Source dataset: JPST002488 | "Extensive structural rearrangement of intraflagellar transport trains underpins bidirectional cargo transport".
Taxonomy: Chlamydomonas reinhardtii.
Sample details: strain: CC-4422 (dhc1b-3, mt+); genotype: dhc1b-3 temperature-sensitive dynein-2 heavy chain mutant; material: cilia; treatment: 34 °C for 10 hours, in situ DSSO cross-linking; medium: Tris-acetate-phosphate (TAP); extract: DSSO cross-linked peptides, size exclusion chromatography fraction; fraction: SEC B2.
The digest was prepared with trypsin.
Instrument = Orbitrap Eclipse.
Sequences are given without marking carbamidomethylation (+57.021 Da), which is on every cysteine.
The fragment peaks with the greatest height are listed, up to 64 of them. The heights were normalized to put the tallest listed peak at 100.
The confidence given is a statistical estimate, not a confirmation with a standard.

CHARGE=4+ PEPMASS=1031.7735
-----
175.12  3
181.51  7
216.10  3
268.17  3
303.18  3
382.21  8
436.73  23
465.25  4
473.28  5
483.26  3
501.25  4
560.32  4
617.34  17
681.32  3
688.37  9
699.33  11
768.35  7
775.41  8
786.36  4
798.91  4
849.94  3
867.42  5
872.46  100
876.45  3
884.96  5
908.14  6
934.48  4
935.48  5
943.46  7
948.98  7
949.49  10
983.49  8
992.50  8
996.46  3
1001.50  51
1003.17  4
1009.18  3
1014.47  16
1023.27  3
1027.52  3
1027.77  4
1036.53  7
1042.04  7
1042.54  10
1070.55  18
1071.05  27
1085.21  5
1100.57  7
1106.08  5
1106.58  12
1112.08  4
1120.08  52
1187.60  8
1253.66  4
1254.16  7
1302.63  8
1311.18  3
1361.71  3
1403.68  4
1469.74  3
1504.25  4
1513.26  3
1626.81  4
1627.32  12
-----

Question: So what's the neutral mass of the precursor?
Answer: (m/z − 1.00728) × 4 = 4123.065 Da.

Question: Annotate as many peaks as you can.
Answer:
ion	m/z
y_9	872.46
b_21^2	1120.08
y_10	1001.50
y_22^2	1071.05
y_9^2	436.73
b_20^2	1070.55
y_6	617.34
b_31^2 isotope	1627.32
b_17^2 isotope	949.49
b_19^2 isotope	1042.54
y_7	688.37
y_10-18	983.49
y_8	775.41
internal PGLN	382.21
y_13	1302.63
y_12	1187.60
b_18^2	992.50
y_11	1100.57
b_17^2	948.98
b_19^2	1042.04
b_24^2 isotope	1254.16
y_19^2	943.46
y_4	473.28
b_16^2	884.96
b_29-17^2	1504.25
y_10^2	501.25
b_31^2	1626.81
b_8	934.48
b_24^2	1253.66
y_5	560.32
y_14	1403.68
parent-17^4 isotope	1027.77
b_14^2	798.91
y_1	175.12
y_2	303.18
internal PGLNT	483.26
internal QS	216.10
parent-17^4	1027.52
internal PGL	268.17

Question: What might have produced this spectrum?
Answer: ASMLDIFRPSHLLDTAQSVGVPGLNTTDSVEPSAGSGLQR, probability 99%

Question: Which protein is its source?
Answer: Protein kinase domain-containing protein (CHLRE_10g434500v5, A0A2K3DA31), residues 204 to 243.

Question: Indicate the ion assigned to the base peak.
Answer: The identity of the m/z 872.46 peak is y_9: the last 9 residues (PSAGSGLQR), charge 1+.

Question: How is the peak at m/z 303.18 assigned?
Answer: It is y_2 at m/z 303.18: the last 2 residues (QR), charge 1+.

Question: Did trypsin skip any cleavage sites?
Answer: None.